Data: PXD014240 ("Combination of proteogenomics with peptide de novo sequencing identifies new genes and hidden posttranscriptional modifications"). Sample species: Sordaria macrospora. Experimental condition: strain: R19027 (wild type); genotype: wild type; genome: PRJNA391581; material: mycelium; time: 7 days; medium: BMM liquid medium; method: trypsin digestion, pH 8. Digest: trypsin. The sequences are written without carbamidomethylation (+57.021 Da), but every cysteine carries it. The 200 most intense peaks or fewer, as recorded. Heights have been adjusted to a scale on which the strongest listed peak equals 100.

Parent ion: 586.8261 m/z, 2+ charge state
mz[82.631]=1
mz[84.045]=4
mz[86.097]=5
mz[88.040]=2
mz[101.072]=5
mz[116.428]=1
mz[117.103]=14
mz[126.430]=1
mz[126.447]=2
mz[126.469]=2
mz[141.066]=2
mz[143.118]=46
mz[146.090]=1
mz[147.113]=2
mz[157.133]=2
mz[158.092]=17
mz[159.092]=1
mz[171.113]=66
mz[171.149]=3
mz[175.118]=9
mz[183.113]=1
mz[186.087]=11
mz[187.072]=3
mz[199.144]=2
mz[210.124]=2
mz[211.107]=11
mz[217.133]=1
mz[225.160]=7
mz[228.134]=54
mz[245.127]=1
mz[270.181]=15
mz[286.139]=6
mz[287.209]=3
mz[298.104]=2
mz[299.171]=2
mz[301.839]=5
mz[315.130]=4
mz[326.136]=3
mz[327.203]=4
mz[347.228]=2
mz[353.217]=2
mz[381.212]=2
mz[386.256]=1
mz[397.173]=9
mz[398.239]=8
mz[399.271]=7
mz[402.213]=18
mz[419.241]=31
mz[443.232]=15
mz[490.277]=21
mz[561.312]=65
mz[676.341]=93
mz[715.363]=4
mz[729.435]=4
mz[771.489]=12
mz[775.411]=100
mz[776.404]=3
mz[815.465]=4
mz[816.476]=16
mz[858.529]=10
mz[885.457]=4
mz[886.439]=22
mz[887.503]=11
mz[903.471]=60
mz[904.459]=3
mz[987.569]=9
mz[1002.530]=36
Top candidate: AVVQVDAAPFR
Estimated probability: 0.99
Modified residues: none
Elemental formula: C53H85N15O15
Calculated monoisotopic mass: 1171.6350 Da
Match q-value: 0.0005
From protein: 40S ribosomal protein S8 (SMACR_06264, A0A8S8ZEW7)
Location: 100-110
Peptide ends: one end was not made by the enzyme
What each peak is:
84.045 → imm. Q-NH3
88.040 → imm. D
101.072 → imm. Q
143.118 → a2
158.092 → y1-NH3
171.113 → b2
171.149 → internal VV-CO
175.118 → y1
187.072 → internal DA
199.144 → internal VV
217.133 → internal PF-CO
228.134 → internal VQ
245.127 → internal PF
270.181 → b3
286.139 → internal VDA
327.203 → internal VVQ
381.212 → b4-NH3
398.239 → b4
402.213 → y3-NH3
419.241 → y3
443.232 → y8-H2O^2
490.277 → y4
561.312 → y5
676.341 → y6
775.411 → y7
885.457 → y8-H2O
886.439 → y8-NH3
903.471 → y8
1002.530 → y9